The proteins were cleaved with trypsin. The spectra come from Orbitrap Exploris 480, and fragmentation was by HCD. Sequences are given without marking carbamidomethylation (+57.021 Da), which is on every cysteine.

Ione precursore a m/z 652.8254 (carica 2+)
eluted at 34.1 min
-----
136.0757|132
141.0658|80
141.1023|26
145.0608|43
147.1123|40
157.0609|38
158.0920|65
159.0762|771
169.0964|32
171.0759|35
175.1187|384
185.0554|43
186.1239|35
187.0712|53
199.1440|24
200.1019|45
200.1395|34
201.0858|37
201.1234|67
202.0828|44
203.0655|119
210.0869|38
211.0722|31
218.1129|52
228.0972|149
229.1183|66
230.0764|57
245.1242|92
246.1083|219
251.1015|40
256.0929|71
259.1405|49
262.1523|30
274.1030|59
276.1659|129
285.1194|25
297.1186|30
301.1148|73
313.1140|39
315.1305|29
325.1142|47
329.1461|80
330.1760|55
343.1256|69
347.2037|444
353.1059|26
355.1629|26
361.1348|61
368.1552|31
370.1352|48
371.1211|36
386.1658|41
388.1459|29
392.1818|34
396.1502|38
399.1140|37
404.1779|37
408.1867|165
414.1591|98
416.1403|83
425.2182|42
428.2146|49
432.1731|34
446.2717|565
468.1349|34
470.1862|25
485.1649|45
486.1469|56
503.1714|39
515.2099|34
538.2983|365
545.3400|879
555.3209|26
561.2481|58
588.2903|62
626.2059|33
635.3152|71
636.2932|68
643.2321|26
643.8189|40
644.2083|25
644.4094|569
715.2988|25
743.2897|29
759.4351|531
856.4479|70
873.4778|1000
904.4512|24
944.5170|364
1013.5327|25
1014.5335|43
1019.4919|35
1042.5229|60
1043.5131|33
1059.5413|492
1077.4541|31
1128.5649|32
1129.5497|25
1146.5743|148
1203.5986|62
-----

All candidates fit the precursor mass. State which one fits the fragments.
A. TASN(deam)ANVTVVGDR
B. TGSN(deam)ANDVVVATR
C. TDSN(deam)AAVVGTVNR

Selected: B, TGSN(deam)ANDVVVATR. Matching the b and y ions to the spectrum gives 2 for A, 16 for B and 2 for C.

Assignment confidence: 99%
Ions assigned: 141.0658 b2-18; 145.0608 internal GS; 158.0920 y1-17; 159.0762 b2; 175.1187 y1; 185.0554 internal SN(deam)-18; 187.0712 internal N(deam)A; 199.1440 internal VV; 202.0828 internal ND-28; 203.0655 internal SN(deam); 218.1129 a3; 228.0972 b3-18; 230.0764 internal ND; 246.1083 b3; 256.0929 internal SN(deam)A-18; 259.1405 y2-17; 274.1030 internal SN(deam)A; 276.1659 y2; 301.1148 internal N(deam)AN; 329.1461 internal NDV; 330.1760 y3-17; 343.1256 b4-18; 347.2037 y3; 361.1348 b4; 388.1459 internal SN(deam)AN; 404.1779 a5; 414.1591 b5-18; 416.1403 internal N(deam)AND; 428.2146 internal NDVV; 432.1731 b5; 446.2717 y4; 545.3400 y5; 643.2321 b7-18; 643.8189 precursor-18^2; 644.4094 y6; 743.2897 b8-17; 759.4351 y7; 856.4479 y8-17; 873.4778 y8; 944.5170 y9; 1042.5229 y10-17; 1059.5413 y10; 1128.5649 y11-18; 1129.5497 y11-17; 1146.5743 y11; 1203.5986 y12